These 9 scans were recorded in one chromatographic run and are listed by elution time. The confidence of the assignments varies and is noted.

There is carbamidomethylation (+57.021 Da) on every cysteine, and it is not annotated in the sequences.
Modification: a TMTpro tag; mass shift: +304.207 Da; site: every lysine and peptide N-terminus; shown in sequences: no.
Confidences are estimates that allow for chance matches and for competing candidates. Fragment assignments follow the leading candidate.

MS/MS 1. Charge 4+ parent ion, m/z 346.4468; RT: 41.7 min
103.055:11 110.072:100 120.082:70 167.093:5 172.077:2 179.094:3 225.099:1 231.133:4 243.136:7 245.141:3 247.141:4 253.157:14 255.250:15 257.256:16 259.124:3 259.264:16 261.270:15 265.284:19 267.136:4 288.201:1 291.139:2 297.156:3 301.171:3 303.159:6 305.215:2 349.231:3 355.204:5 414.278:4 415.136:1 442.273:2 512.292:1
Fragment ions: y(2) 288.201, y(4) 512.292, b(1) 442.273, a(1) 414.278, internal-SH 225.099, H immonium 110.072, F immonium 120.082, whole tag 305.215
Top hit: HFNAPSHIR, probability 0.90

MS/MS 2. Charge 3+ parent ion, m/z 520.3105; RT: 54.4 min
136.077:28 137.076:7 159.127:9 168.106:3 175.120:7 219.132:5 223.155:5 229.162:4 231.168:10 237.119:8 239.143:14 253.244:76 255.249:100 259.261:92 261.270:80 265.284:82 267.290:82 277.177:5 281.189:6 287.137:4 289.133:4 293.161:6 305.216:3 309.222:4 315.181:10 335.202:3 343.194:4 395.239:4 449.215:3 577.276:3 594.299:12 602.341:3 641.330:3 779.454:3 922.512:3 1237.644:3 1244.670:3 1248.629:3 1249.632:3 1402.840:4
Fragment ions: y(1) 175.120, y(4) 594.299, y(3)-NH3 449.215, y(4)-NH3 577.276, Y immonium 136.077, whole tag 305.216
Top hit: KLDQQYR, probability 0.90

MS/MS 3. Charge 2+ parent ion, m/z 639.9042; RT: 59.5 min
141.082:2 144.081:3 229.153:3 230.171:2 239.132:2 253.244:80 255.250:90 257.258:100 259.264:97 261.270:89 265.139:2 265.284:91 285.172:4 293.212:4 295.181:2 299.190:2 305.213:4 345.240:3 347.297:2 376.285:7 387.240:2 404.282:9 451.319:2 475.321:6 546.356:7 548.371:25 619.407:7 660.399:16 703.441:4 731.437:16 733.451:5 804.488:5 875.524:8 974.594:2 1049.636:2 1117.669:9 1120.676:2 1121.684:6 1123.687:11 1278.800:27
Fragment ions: y(1) 451.319, y(2) 548.371, y(3) 619.407, y(4) 733.451, y(5) 804.488, y(6) 875.524, b(1) 404.282, b(2) 475.321, b(3) 546.356, b(4) 660.399, b(5) 731.437, a(1) 376.285, a(5) 703.441, prec 1278.800, whole tag 305.213
Top hit: VAANAPK, probability 0.90

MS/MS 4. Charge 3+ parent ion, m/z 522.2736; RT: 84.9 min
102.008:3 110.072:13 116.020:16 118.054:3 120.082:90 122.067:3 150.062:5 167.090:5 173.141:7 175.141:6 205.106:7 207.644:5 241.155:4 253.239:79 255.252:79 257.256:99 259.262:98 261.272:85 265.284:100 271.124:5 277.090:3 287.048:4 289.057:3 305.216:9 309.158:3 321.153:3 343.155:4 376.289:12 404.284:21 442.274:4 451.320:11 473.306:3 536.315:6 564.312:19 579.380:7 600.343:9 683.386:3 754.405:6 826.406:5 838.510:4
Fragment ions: y(1) 451.320, y(3) 579.380, b(1) 404.284, b(2) 564.312, b(4) 826.406, a(1) 376.289, a(2) 536.315, a(3) 683.386, F immonium 120.082, whole tag 305.216
Top hit: VCFDCGAK, probability 0.98

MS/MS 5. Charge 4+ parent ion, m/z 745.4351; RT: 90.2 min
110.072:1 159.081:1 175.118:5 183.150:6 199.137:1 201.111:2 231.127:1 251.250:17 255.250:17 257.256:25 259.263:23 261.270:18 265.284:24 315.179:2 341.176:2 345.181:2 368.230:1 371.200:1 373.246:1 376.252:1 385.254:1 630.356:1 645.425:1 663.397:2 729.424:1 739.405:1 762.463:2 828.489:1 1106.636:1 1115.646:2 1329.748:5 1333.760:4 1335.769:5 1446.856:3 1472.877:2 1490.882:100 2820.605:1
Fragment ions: b(3) 645.425, b(14)+++ 739.405, H immonium 110.072
Top hit: QVLQLQASHKESEEALQK, probability 0.60; or something else, probability 0.40
Looks chimeric with: ASSIVVSGTPIR, charge 2, m/z 745.94; its peaks: y(1) 175.118, y(3) 385.254, y(6) 630.356, b(4) 663.397, y(7) 729.424, b(5) 762.463, y(8) 828.489, b(9) 1106.636, y(11) 1115.646

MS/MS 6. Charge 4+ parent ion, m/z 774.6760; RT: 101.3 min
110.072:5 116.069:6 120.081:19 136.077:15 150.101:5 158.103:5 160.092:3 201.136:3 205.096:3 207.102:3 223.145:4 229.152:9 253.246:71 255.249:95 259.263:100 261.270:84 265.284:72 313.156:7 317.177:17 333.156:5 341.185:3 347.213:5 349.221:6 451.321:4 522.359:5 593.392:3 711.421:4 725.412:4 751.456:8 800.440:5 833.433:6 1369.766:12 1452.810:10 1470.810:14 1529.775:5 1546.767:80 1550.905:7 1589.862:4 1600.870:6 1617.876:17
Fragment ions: y(1) 451.321, y(2) 522.359, y(3) 593.392, y(5) 751.456, b(7) 1369.766, b(8) 1470.810, b(9) 1617.876, b(8)-H2O 1452.810, b(9)-NH3 1600.870, b(9)-H2O++ 800.440, F immonium 120.081
Top hit: SMKEEGVTFPSAGSQTVSAAAK, probability 0.90

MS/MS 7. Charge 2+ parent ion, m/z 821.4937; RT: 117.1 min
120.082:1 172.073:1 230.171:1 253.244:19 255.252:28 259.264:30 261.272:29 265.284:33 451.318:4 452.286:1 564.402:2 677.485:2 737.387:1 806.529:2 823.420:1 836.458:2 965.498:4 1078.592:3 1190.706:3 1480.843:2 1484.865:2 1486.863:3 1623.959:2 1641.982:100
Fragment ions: y(1) 451.318, y(2) 564.402, y(3) 677.485, y(4) 806.529, y(9) 1190.706, b(1) 452.286, b(5) 737.387, b(6) 836.458, b(7) 965.498, b(8) 1078.592, prec 1641.982, F immonium 120.082
Top hit: FGGGNVELLK, probability 0.90

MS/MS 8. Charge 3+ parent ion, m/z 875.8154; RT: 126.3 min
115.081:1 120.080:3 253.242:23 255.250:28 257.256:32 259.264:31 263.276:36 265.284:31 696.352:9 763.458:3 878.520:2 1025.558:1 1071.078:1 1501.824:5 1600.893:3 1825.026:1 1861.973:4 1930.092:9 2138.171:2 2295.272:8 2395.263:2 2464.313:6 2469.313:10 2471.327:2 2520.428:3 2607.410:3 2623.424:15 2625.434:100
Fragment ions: y(4) 763.458, y(6) 1025.558, y(11) 1930.092, b(3) 696.352, b(7) 1501.824, b(8) 1600.893, b(11) 2295.272, b(13) 2520.428, prec 2625.434, F immonium 120.080
Top hit: FEDPKFEVFDKPQS, probability 0.90

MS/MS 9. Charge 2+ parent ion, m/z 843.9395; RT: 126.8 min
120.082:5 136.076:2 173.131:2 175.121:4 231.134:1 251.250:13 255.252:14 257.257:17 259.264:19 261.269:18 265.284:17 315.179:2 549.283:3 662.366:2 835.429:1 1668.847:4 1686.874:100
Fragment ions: y(1) 175.121, b(2) 549.283, b(3) 662.366, prec-NH3++ 835.429, prec 1686.874, F immonium 120.082
Top hit: EDIFSLQFNNR, probability 0.90

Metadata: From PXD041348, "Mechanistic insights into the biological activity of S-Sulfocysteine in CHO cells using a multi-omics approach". The sample under study is from Cricetulus griseus. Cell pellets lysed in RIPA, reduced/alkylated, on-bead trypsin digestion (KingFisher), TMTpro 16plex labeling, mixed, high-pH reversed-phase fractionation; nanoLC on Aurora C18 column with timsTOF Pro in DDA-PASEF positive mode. Sample conditions: run type: fraction series; strain: CHO-K1 GS; material: cells; extract: tryptic peptides, high pH reversed-phase fraction; fraction: fraction 3. Enzyme: trypsin. Acquisition instrument: timsTOF Pro.